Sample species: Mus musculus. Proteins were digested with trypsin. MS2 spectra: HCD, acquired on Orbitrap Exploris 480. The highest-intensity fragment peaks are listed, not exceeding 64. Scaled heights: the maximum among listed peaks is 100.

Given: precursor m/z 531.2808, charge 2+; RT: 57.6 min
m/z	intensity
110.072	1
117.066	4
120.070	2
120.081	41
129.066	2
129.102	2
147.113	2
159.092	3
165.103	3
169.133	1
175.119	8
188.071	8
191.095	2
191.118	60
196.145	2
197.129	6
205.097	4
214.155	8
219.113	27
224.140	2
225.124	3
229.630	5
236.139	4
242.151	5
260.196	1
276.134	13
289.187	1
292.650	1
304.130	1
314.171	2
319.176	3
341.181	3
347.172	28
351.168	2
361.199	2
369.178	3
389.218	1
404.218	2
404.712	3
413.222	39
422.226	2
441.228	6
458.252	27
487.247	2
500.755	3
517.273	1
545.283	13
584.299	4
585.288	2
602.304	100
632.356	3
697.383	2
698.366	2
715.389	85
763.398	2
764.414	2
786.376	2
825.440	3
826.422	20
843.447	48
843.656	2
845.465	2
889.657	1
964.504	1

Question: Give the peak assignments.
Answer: 120.081 -> imm. F; 159.092 -> imm. W; 175.119 -> y1; 191.118 -> a2; 214.155 -> internal-QL-CO; 219.113 -> b2; 242.151 -> internal-QL; 276.134 -> internal-FQ; 292.650 -> y5-H2O(2+); 319.176 -> a3; 347.172 -> b3; 361.199 -> y2; 389.218 -> internal-FQL; 413.222 -> y7-H2O(2+); 422.226 -> y7(2+); 441.228 -> y3-NH3; 458.252 -> y3; 487.247 -> y8-NH3(2+); 517.273 -> b5; 545.283 -> y4; 584.299 -> y5-H2O; 602.304 -> y5; 697.383 -> y6-H2O; 698.366 -> y6-NH3; 715.389 -> y6; 825.440 -> y7-H2O; 826.422 -> y7-NH3; 843.447 -> y7

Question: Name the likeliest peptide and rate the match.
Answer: AFQLGSPWR, 85%; AFQIGSPWR, 10%

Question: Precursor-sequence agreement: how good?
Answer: Theoretical m/z = 531.2800, thus error = +1.5 ppm.

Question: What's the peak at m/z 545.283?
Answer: That peak, m/z 545.283, is y4: the last 4 residues (SPWR), charge 1+.

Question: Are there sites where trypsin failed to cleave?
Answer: Missed sites: 0.

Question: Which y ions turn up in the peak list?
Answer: y1, y2, y3, y4, y5, y6 and y7.